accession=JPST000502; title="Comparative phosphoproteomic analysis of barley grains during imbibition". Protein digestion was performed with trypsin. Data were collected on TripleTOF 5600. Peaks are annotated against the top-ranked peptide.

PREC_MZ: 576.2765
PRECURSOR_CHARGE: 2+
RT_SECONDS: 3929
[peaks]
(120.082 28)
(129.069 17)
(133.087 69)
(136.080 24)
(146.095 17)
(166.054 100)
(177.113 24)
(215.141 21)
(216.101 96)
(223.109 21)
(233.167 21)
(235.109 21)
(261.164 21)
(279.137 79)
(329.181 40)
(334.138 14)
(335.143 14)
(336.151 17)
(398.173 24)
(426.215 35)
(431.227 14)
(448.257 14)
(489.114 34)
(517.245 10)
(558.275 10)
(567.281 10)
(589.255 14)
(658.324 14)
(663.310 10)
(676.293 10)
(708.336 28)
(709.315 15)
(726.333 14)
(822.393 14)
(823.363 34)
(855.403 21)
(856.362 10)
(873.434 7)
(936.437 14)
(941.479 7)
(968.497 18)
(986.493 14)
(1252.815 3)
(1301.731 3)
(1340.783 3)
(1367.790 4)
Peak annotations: [(166.054, "y(1)"), (279.137, "y(2)"), (589.255, "y(4)"), (676.293, "y(5)"), (823.363, "y(6)"), (936.437, "y(7)"), (216.101, "b(2)"), (329.181, "b(3)"), (726.333, "b(6)"), (986.493, "b(8)"), (708.336, "b(6)-H2O"), (709.315, "b(6)-NH3"), (855.403, "b(7)-H2O"), (968.497, "b(8)-H2O"), (567.281, "p-H2O^2"), (235.109, "internal-FS"), (120.082, "F immonium")]
Top hit: TNIFSYFLM[Oxidation]
Probability correct: 99%
Alternative assignments: -
Modified residues: oxidation on M9
Molecular formula: C55H78N10O15S
Precursor error: +1.4 ppm
Share of listed intensity explained: 53%
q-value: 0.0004
Specificity: one end was not made by the enzyme
Order not fixed by the main ion series: T1-N2